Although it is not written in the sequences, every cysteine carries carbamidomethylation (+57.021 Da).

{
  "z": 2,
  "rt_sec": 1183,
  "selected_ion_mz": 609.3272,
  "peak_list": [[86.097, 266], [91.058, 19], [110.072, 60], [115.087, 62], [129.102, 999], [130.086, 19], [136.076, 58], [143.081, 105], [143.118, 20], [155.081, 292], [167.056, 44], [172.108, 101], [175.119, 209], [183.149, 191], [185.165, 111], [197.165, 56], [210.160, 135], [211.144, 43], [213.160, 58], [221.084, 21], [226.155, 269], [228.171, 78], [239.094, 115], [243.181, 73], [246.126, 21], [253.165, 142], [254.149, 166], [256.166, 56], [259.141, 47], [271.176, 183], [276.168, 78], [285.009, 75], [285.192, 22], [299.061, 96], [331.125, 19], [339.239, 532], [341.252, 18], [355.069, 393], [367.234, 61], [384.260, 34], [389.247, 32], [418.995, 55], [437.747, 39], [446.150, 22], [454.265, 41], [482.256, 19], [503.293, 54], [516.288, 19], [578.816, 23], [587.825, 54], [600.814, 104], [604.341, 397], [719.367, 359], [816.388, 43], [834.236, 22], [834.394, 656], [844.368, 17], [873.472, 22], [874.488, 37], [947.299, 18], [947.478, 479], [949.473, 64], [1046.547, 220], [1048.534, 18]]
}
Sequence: [+43.0058]-KVIDDTNITR (confidence 0.99)
Molecular formula: C50H88N16O19
Calculated monoisotopic mass: 1216.6412 Da
Intensity explained: 48%
Measured neutral mass: 1216.640 Da
Residues the ladder does not order: none
Peaks accounted for: 175.12 y(1), 276.17 y(2), 389.25 y(3), 503.29 y(4), 604.34 y(5), 719.37 y(6), 834.39 y(7), 947.48 y(8), 1046.55 y(9), 172.11 b(1), 271.18 b(2), 384.26 b(3), 259.14 y(2)-NH3, 816.39 y(7)-H2O, 253.17 b(2)-H2O, 254.15 b(2)-NH3, 367.23 b(3)-NH3, 482.26 b(4)-NH3, 243.18 a(2), 600.81 prec-NH3++, 185.17 internal-VI-CO, 213.16 internal-VI, 331.13 internal-DTN, 446.15 internal-DDTN, 86.10 L/I immonium

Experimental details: Material from Homo sapiens was analysed. Recorded for this sample: material: lung tissue; clinical group: adjacent non-tumor lung; method: label-free LC-MS/MS, Q Exactive, basic reversed-phase fractionation; fraction: bRPLC fraction 02. For digestion, trypsin was used. Fragmented using HCD.